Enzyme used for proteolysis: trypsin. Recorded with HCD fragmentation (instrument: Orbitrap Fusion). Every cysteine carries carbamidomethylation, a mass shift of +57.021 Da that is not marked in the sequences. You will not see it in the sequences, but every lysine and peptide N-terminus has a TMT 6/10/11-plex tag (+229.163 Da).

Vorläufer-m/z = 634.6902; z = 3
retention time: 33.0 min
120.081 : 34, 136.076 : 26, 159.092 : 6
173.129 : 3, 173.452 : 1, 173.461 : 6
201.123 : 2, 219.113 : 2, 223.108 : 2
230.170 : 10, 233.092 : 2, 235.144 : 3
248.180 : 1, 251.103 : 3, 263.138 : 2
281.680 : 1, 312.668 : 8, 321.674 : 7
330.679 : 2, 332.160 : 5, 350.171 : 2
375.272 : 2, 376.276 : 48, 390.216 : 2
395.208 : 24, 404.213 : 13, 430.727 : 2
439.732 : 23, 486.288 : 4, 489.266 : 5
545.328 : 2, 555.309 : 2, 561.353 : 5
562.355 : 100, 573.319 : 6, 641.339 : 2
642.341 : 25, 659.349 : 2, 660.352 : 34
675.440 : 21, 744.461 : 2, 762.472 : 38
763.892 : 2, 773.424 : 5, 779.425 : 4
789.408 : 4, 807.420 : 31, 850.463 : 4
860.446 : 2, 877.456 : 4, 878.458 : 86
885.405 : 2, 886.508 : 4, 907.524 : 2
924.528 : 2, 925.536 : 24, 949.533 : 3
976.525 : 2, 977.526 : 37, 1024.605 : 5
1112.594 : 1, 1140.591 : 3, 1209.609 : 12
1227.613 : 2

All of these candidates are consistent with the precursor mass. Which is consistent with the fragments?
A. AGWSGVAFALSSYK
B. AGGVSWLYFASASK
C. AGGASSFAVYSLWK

AGGASSFAVYSLWK, labeled C. Per candidate, the matched b and y ions number 1 for A, 1 for B and 15 for C.

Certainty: 0.99
Matched peaks:
immonium F	120.081
immonium Y	136.076
immonium W	159.092
internal-SL-CO	173.129
internal-SL	201.123
internal-FA	219.113
internal-YS-CO	223.108
whole tag	230.170
internal-YS-H2O	233.092
internal-VY-CO	235.144
internal-YS	251.103
internal-VY	263.138
y2(2+)	281.680
internal-VYS-H2O	332.160
internal-VYS	350.171
y1	376.276
b4	486.288
y2-NH3	545.328
b5-H2O	555.309
y2	562.355
b5	573.319
b6-H2O	642.341
b6	660.352
y3	675.440
y4-H2O	744.461
y4	762.472
a7	779.425
b7-H2O	789.408
b7	807.420
a8	850.463
b8-H2O	860.446
b8	878.458
y5-H2O	907.524
y5	925.536
a9	949.533
b9	977.526
y6	1024.605
a10	1112.594
b10	1140.591
b11-H2O	1209.609
b11	1227.613